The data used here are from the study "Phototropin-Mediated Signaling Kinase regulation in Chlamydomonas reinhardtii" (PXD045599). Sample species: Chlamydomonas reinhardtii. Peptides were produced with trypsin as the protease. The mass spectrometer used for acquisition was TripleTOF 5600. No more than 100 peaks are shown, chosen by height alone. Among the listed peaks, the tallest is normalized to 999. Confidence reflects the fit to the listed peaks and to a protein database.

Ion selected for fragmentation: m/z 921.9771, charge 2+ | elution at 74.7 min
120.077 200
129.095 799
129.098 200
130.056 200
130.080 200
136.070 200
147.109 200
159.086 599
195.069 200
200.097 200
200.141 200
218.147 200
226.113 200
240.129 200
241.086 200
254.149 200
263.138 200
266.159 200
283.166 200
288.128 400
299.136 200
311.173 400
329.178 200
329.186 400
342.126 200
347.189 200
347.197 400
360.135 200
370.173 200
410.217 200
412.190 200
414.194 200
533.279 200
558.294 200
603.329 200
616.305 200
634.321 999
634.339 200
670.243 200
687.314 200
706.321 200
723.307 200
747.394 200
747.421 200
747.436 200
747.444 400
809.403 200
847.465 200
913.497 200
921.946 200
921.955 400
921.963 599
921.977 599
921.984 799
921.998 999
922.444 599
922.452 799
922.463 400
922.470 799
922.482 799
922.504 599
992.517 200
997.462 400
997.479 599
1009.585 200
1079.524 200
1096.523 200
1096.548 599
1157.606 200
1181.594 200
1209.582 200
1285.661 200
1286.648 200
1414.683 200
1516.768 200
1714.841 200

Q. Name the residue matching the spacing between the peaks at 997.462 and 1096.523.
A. It works out to 99.061, which fits valine (V) (residue mass 99.068).

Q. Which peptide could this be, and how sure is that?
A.
#1 KAQTEEFYVITWEAK, near certain

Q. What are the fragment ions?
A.
  200.141 b2
  218.147 y2
  311.173 b3-NH3
  329.178 y3-H2O
  347.189 y3
  533.279 y4
  558.294 b5
  616.305 y5-H2O
  634.321 y5
  747.394 y6
  921.963 precursor^2+
  992.517 y8-NH3
  997.462 b8
  1079.524 b9-NH3
  1096.523 b9
  1285.661 y10
  1414.683 y11
  1714.841 y14

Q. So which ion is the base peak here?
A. Ion: y5. m/z: 634.321. Corresponds to the last 5 residues (TWEAK), charge 1+.

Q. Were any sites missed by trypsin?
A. 1, on the C-terminal side of K1.

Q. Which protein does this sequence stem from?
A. Photosystem I reaction center subunit II, chloroplastic (psaD, Q39615), residues 77 to 91.

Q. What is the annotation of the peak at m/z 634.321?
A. The peak at m/z 634.321 belongs to y5, i.e. the last 5 residues (TWEAK), charge 1+.